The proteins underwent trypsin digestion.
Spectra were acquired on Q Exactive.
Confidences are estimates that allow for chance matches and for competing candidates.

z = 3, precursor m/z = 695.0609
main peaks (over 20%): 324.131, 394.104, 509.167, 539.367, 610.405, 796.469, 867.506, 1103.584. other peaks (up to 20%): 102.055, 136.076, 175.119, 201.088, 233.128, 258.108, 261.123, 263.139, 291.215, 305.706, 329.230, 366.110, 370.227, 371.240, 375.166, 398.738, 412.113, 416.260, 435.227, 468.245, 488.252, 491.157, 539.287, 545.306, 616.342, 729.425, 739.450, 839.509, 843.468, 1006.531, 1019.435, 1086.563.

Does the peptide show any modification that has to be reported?
Yes. Mods: an iTRAQ 4-plex tag on the N-terminus.

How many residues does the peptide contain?
The peptide is 18 residues long.

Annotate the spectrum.
175.119 y1 +R; 416.260 y3 +LQ; 545.306 y4 +E; 616.342 y5 +A; 729.425 y6 +L; 843.468 y7 +N; 1006.531 y8 +Y; 1103.584 y9 +P; 329.230 b2 +[iTRAQ4plex]-IA; 539.367 b4 +PL; 610.405 b5 +A; 739.450 b6 +E; 796.469 b7 +G; 867.506 b8 +A; 1086.563 y9-NH3; 839.509 a8; 201.088 int AE; 233.128 int PY-CO; 258.108 int AEG; 261.123 int PY; 375.166 int PYN; 468.245 int PLAEG; 488.252 int LPYN; 102.055 immonium E; 136.076 immonium Y

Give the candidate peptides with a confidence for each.
[iTRAQ4plex]-IAPLAEGALPYNLAELQR - 99%

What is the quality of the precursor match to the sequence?
m/z calculated: 695.0605. Resulting error: +0.6 ppm.